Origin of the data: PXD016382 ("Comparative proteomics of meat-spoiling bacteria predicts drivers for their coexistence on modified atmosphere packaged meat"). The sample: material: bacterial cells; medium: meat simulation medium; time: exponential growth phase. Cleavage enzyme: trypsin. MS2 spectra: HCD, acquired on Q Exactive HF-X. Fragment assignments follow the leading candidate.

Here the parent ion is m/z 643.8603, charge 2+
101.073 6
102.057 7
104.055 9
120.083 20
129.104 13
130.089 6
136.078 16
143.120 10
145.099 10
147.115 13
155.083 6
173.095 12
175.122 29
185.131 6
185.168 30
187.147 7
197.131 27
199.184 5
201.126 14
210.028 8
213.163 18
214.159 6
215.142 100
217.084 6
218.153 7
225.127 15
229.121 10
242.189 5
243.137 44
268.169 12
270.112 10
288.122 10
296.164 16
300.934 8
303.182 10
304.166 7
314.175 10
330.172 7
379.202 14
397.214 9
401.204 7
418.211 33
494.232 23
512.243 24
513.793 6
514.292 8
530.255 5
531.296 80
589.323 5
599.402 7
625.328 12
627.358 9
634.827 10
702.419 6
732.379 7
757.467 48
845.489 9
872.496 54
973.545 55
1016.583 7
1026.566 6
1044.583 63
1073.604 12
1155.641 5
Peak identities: nothing assigned
Possible peptides: no confident match